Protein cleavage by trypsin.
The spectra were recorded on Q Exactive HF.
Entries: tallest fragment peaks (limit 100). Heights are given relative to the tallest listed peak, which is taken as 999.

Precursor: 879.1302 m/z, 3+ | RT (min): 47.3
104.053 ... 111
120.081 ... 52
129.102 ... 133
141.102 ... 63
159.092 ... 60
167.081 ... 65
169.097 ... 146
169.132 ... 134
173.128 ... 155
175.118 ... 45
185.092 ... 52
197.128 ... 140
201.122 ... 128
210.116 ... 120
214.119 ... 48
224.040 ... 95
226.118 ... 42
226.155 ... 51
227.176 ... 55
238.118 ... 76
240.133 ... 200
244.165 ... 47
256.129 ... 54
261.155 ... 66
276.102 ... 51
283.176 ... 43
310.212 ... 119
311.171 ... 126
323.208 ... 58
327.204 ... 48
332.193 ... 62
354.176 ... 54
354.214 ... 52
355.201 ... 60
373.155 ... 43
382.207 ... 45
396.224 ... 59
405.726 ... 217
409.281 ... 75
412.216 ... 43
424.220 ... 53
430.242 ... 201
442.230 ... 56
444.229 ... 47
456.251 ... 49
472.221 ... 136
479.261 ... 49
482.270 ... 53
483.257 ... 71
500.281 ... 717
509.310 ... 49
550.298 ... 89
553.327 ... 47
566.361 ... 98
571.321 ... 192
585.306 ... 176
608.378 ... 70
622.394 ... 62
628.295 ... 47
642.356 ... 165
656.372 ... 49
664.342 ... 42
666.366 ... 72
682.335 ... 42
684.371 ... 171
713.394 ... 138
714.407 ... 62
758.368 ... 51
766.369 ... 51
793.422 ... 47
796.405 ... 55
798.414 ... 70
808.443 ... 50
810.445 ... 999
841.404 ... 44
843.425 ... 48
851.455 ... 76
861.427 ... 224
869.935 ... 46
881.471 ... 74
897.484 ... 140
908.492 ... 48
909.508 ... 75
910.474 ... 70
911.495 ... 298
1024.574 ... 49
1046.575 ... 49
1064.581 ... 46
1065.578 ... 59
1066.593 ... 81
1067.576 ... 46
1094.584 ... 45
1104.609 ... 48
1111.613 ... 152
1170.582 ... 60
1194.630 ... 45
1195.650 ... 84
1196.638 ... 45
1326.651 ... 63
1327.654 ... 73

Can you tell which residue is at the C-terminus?
That is lysine (K).

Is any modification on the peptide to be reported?
Negative.

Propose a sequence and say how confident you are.
- SGMPVLVNVGESPSAVSLTPAAAPAANK: high

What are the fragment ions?
| m/z | ion |
|---|---|
| 261.155 | y2 +NK |
| 332.193 | y3 +A |
| 500.281 | y5 +PA |
| 571.321 | y6 +A |
| 642.356 | y7 +A |
| 713.394 | y8 +A |
| 810.445 | y9 +P |
| 405.726 | y9^2 |
| 911.495 | y10 +T |
| 456.251 | y10^2 |
| 1024.574 | y11 +L |
| 1111.613 | y12 +S |
| 276.102 | b3 +SGM |
| 373.155 | b4 +P |
| 472.221 | b5 +V |
| 585.306 | b6 +L |
| 684.371 | b7 +V |
| 798.414 | b8 +N |
| 897.484 | b9 +V |
| 1170.582 | b12 +GES |
| 129.102 | y1-H2O |
| 483.257 | y5-NH3 |
| 793.422 | y9-NH3 |
| 1094.584 | y12-NH3 |
| 910.474 | y20-H2O^2 |
| 666.366 | b7-H2O |
| 444.229 | a5 |
| 141.102 | internal PA-CO |
| 167.081 | internal SP-H2O |
| 169.097 | internal PA |
| 169.132 | internal PV-CO |
| 173.128 | internal SL-CO |
| 185.092 | internal SP |
| 197.128 | internal PV |
| 201.122 | internal SL |
| 214.119 | internal VN |
| 238.118 | internal PSA-H2O |
| 240.133 | internal PAA |
| 256.129 | internal PSA |
| 310.212 | internal PVL |
| 311.171 | internal PAAA |
| 327.204 | internal LVN |
| 354.176 | internal PAAN |
| 409.281 | internal PVLV |
| 442.230 | internal PSAVS |
| 479.261 | internal PAAAPA |
| 622.394 | internal PVLVNV |
| 104.053 | M immonium |

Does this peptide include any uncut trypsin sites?
No missed sites.

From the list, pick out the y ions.
y2, y3, y5, y6, y7, y8, y9, y10, y11 and y12.

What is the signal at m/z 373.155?
Ion b4 is the peak at m/z 373.155: the first 4 residues (SGMP), charge 1+.